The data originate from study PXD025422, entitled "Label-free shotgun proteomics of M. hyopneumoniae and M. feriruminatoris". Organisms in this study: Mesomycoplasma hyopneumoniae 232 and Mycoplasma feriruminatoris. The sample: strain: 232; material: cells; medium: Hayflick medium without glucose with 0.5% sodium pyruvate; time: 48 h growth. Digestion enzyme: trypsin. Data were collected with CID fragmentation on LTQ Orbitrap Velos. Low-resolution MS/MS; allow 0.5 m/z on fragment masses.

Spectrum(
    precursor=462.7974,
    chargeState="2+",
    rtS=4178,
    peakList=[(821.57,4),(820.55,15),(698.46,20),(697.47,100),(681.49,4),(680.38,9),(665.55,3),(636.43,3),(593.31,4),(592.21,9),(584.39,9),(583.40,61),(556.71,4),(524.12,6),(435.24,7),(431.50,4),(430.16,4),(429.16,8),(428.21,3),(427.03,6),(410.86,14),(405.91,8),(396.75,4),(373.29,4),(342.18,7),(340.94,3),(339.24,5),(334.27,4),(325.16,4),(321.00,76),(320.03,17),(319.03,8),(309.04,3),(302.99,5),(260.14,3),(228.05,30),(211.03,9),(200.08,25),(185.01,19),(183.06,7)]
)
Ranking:
1) NLNPLLLK, probability 0.99
Modified residues: none | Chemical formula: C43H77N11O11 | Theoretical neutral mass: 923.5804 Da | Error: -0.2 ppm | Stretches of unproven order: P4-L5, L7-K8
Annotation: 200.08 a2 | 211.03 b2-NH3 | 228.05 b2 | 260.14 y2 | 325.16 b3-NH3 | 342.18 b3 | 373.29 y3 | 405.91 y7²⁺ | 583.40 y5 | 584.39 y5 M+1 | 665.55 b6 | 680.38 y6-NH3 | 681.49 y6-NH3 M+1 | 697.47 y6 | 698.46 y6 M+1